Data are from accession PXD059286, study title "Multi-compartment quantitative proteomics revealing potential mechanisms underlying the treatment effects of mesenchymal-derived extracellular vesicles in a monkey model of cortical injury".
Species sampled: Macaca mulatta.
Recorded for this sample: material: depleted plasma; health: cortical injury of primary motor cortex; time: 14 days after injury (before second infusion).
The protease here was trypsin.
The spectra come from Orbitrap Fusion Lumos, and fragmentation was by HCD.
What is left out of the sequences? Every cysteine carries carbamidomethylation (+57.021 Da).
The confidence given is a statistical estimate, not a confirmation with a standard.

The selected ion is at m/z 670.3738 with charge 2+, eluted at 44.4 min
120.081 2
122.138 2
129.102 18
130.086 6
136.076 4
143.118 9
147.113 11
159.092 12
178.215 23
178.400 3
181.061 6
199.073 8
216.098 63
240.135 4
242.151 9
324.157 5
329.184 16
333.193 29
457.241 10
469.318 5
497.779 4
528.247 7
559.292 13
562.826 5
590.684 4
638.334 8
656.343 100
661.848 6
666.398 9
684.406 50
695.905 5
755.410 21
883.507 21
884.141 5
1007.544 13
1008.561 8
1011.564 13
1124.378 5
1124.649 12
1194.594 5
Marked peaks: 147.113: y1 | 333.193: y2 | 559.292: y4 | 656.343: y5 | 755.410: y6 | 883.507: y7 | 1011.564: y8 | 1124.649: y9 | 562.826: y9++ | 216.098: b2 | 329.184: b3 | 457.241: b4 | 684.406: b6 | 129.102: y1-H2O | 130.086: y1-NH3 | 638.334: y5-H2O | 199.073: b2-NH3 | 666.398: b6-H2O | 242.151: internal QL | 324.157: internal PPE | 469.318: internal LQKV | 159.092: imm W
Assignment: SQLQKVPPEWK
How sure: almost certain
Mods: none
Theoretical neutral mass: 1338.7296 Da
Error: +2.6 ppm
Cleavages seen: 8 of 10
Neutral mass: 1338.733 Da
Stretches of unproven order: S1-Q2, P8-E9